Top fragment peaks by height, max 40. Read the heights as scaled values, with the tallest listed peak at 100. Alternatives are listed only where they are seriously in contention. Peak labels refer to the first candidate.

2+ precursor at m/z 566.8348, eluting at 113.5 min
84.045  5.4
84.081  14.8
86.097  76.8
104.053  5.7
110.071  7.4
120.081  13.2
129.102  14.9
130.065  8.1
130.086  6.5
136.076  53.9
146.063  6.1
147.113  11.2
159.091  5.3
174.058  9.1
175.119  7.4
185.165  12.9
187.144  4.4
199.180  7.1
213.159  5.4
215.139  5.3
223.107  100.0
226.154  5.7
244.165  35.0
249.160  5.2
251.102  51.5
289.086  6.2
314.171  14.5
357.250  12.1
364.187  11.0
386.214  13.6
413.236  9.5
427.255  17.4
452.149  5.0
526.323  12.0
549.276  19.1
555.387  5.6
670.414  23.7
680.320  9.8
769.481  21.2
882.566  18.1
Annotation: 147.113 (y1), 244.165 (y2), 357.250 (y3), 555.387 (y5), 670.414 (y6), 769.481 (y7), 882.566 (y8), 251.102 (b2), 364.187 (b3), 129.102 (y1-H2O), 130.086 (y1-NH3), 226.154 (y2-H2O), 223.107 (a2), 185.165 (internal LV-CO), 213.159 (internal LV), 314.171 (internal VDV), 427.255 (internal LVDV), 84.081 (Imm-K-NH3), 86.097 (Imm-L/I), 136.076 (Imm-Y)
Possible sequences:
#1 SYLVDVVLPK: 99%
Theoretical neutral mass: 1131.6540 Da; Explained intensity: 76%; Bond coverage: 7 of 9; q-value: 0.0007; Neutral mass: 1131.655 Da; Specificity: one end was not made by the enzyme; Residues the ladder does not order: S1-Y2

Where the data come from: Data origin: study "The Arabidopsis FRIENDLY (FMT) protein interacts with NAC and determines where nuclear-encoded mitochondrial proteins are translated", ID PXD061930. Sample origin: Arabidopsis thaliana. Experimental condition: material: seedlings; time: 8 days growth, 6 h biotin labelling; medium: liquid medium; extract: streptavidin-purified biotinylated proteins, on-bead trypsin digest. Proteolytic enzyme: trypsin. Acquisition was done on Q Exactive Plus.